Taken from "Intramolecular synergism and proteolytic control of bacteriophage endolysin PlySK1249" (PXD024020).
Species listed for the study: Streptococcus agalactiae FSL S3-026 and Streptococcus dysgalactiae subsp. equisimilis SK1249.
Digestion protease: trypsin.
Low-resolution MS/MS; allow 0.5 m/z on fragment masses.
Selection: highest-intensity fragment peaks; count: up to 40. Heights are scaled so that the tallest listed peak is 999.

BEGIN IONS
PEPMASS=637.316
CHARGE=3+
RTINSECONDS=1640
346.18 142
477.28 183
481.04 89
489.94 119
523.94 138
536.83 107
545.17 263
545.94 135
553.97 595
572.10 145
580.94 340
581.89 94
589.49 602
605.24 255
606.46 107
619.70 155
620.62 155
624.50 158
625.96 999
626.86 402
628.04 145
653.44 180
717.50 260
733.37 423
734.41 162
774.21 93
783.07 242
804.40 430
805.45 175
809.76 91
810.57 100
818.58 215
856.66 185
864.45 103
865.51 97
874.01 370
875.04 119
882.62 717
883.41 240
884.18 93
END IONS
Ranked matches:
- VVNHVNSNNQAQQMAQK	0.99
Formula: C77H128N28O27S
Share of listed intensity explained: 58%
Bonds covered: 12 of 16
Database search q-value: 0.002
Measured neutral mass: 1908.926 Da
Specificity: one end was not made by the enzyme
Marked peaks:
346.18 → y3
477.28 → y4
605.24 → y5
733.37 → y6
804.40 → y7
523.94 → y9++
580.94 → y10++
624.50 → y11++
856.66 → y15++
864.45 → b8
489.94 → b9++
553.97 → b10++
589.49 → b11++
653.44 → b12++
717.50 → b13++
783.07 → b14++
818.58 → b15++
882.62 → b16++
734.41 → y6 13C
805.45 → y7 13C